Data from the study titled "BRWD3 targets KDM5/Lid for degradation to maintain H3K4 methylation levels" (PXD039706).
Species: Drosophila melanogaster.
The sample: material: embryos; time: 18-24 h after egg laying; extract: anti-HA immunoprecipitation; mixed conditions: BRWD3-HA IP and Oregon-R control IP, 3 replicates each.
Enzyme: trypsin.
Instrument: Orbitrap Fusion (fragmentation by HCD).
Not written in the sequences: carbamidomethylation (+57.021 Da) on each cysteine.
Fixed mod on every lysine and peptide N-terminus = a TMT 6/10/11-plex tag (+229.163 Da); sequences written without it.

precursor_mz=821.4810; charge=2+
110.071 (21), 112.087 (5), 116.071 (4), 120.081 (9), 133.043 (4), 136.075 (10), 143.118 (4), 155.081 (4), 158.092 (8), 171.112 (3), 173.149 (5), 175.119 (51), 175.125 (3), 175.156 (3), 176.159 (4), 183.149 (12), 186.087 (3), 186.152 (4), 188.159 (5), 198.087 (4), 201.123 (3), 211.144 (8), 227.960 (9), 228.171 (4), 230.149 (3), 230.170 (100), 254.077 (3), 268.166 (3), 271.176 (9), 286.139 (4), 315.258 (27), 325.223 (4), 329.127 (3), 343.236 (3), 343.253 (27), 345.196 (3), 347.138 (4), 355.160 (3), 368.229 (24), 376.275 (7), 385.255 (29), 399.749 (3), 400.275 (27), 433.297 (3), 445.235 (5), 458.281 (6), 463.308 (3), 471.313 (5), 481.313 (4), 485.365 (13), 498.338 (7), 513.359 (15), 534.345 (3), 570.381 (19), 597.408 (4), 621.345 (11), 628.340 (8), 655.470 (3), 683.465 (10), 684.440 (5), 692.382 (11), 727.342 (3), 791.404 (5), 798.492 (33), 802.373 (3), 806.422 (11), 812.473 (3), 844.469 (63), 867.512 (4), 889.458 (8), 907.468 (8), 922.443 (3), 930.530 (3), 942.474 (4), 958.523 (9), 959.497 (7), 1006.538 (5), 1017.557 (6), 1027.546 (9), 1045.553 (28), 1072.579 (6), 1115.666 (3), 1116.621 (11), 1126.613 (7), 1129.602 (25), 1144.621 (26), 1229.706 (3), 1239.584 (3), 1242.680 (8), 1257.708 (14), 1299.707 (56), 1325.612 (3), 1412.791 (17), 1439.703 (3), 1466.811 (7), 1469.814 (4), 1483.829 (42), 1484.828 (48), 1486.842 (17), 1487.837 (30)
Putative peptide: IGIGLDCSVIPLR
Estimated confidence: 99%
Molecular formula: C70[13C]4H129N18[15N]O20S
Calculated monoisotopic mass: 1640.9487 Da
Explained intensity: 65%
Cleavages seen: 11 of 12
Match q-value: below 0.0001
Species: Drosophila melanogaster
Ion assignments:
y1	175.119
y3	385.255
y4	498.338
y5	597.408
y6	684.440
y7	844.469
y8	959.497
y9	1072.579
y10	1129.602
y11	1242.680
y12	1299.707
b1	343.253
b2	400.275
b3	513.359
b4	570.381
b5	683.465
b6	798.492
b7	958.523
b8	1045.553
b9	1144.621
b10	1257.708
y1-NH3	158.092
y2-NH3	271.176
y3-NH3	368.229
y4-NH3	481.313
y8-NH3	942.474
b8-H2O	1027.546
b9-H2O	1126.613
a1	315.258
a3	485.365
a5	655.470
a7	930.530
a8	1017.557
a9	1116.621
a10	1229.706
p-H2O^2	812.473
internal GI-CO	143.118
internal GI	171.112
internal IP-CO	183.149
internal IP	211.144
internal GLD	286.139
internal CSV-H2O	329.127
internal CSV	347.138
imm R-NH3	112.087
imm C(cam)	133.043
tag ion	230.170